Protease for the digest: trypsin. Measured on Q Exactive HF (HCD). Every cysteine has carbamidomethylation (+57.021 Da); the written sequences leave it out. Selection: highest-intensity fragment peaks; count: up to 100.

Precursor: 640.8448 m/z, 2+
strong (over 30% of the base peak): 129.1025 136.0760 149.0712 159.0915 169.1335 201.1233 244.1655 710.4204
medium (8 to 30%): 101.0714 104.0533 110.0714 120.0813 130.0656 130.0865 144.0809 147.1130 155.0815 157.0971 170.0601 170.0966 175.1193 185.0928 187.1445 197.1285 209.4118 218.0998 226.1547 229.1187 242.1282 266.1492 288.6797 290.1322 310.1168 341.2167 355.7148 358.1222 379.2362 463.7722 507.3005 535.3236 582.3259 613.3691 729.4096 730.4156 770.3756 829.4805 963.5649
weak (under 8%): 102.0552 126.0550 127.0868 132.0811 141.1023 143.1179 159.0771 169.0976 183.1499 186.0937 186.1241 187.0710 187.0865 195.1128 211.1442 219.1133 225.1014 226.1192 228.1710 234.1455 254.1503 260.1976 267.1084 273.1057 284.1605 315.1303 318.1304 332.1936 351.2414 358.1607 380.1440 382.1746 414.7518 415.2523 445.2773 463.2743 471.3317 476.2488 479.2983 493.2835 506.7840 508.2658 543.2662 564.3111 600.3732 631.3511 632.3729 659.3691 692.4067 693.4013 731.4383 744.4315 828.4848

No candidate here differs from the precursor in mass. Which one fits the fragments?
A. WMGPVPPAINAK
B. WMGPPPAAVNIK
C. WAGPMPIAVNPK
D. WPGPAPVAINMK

A, sequence WMGPVPPAINAK.

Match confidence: confident, 99%
Peak identities:
104.0533 imm M
129.1025 y1-H2O
130.0865 y1-NH3
147.1130 y1
159.0915 imm W
201.1233 y2-NH3
254.1503 int GPV
266.1492 int PPA
290.1322 a2
318.1304 b2
332.1936 y3
355.7148 y7++
379.2362 int PPAI
445.2773 y4
564.3111 int PPAINA
613.3691 y6
693.4013 y7-NH3
710.4204 y7
963.5649 y10